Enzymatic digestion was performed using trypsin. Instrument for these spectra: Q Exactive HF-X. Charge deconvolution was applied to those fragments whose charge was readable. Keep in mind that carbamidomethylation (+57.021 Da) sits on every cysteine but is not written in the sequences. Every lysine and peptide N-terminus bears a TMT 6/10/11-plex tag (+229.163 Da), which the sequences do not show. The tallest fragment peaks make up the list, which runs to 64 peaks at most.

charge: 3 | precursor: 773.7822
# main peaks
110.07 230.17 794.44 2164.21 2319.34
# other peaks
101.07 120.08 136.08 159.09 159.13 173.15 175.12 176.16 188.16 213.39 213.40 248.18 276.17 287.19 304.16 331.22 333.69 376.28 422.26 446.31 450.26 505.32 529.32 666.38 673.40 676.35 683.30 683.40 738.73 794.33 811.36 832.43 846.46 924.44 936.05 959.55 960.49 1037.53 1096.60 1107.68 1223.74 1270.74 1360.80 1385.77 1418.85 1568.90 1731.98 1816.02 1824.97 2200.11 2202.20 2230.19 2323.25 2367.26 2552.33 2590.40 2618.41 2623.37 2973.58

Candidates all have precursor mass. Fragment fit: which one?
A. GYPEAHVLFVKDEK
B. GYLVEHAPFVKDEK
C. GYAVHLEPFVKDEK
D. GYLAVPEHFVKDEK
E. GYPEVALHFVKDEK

Answer: E

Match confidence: 99%
Assigned peaks:
mz,ion
110.07,immonium H
120.08,immonium F
136.08,immonium Y
230.17,cleaved tag
287.19,b1
376.28,y1
422.26,a2
450.26,b2
505.32,y2
676.35,b4
846.46,b6
959.55,b7
1096.60,b8
1223.74,y6
1360.80,y7
2319.34,precursor